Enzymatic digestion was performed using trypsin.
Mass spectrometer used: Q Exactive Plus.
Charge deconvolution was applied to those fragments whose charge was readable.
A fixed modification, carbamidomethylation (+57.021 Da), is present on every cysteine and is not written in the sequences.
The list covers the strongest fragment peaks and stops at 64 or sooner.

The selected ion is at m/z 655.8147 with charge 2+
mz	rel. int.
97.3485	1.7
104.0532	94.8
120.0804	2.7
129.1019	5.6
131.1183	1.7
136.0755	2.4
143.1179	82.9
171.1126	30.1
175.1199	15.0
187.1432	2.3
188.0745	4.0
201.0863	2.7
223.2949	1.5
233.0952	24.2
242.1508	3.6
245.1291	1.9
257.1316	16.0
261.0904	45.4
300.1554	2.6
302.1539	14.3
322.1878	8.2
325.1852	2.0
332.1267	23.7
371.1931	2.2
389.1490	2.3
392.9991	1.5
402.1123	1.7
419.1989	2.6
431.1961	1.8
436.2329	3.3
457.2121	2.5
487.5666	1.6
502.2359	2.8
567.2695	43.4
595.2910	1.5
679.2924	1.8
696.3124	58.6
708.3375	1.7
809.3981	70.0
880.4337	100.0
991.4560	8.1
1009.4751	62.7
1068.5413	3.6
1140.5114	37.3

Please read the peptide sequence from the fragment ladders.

Converting the precursor at m/z 655.8147 (2+) to neutral mass gives 1309.615 Da.

y ladder, read from the C-terminal end, beginning with water plus a proton (19.018):
y1 175.1199: +156.1021 = R
y2 322.1878: +147.0679 = F
y3 436.2329: +114.0451 = N
y4 567.2695: +131.0366 = M
y5 696.3124: +129.0429 = E
y6 809.3981: +113.0857 = L/I
y7 880.4337: +71.0356 = A
y8 1009.4751: +129.0414 = E
y9 1140.5114: +131.0363 = M
From the final y ion to the full peptide (MH+): 170.11 = a gap that could be A + V, or G + L/I

b series from the N-terminal end, starting value H+ (1.007):
b2 171.1126: +170.1053 = a gap that could be A + V, or G + L/I
b3 302.1539: +131.0413 = M
b4 431.1961: +129.0422 = E
b5 502.2359: +71.0398 = A

From these steps alone: <170.1053>MEALEMNFR. L stands for leucine or isoleucine, which have the same mass.

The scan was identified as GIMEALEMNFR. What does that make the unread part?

170.1053: GI, 170.106 by calculation
The peptide's calculated mass is 1309.616 Da.

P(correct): 0.99
Assignments: 104.0532 M immonium, 120.0804 F immonium, 143.1179 a2, 171.1126 b2, 175.1199 y1, 201.0863 internal-EA, 233.0952 internal-ME-CO, 261.0904 internal-ME, 302.1539 b3, 322.1878 y2, 332.1267 internal-MEA, 419.1989 y3-NH3, 431.1961 b4, 436.2329 y3, 502.2359 b5, 567.2695 y4, 679.2924 y5-NH3, 696.3124 y5, 809.3981 y6, 880.4337 y7, 991.4560 y8-H2O, 1009.4751 y8, 1140.5114 y9